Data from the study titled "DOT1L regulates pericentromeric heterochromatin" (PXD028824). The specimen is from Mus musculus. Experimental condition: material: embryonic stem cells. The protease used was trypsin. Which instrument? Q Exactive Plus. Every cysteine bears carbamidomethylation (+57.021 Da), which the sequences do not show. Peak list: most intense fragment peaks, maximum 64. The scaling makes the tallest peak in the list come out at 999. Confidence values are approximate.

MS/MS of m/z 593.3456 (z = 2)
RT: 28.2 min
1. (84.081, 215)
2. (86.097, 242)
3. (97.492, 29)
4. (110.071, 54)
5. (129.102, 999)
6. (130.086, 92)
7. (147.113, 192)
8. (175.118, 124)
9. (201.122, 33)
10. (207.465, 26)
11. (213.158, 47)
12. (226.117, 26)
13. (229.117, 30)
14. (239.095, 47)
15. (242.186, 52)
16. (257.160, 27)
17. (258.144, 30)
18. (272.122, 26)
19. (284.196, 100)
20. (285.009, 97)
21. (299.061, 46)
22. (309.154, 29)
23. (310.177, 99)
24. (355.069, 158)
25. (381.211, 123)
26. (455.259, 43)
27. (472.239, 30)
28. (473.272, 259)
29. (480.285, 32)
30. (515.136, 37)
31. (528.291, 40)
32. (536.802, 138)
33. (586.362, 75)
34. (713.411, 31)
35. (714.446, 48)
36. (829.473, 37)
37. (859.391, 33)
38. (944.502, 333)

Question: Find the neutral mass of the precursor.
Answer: 1184.677 Da, from (m/z − 1.00728) × 2.

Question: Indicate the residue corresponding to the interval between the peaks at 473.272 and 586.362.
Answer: Taking the difference yields 113.090, in agreement with leucine or isoleucine (L/I), residue mass 113.084.

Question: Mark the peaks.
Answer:
147.11: y1
473.27: y4
586.36: y5
714.45: y6
829.47: y7
944.50: y8
536.80: y9^2
242.19: b2
472.24: b4
713.41: b6
129.10: y1-H2O
130.09: y1-NH3
257.16: y2-H2O
258.14: y2-NH3
455.26: y4-H2O
528.29: y9-NH3^2
84.08: imm K-NH3
86.10: imm L/I

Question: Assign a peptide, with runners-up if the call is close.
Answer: IKDDKLPTQK
Confidence: 99%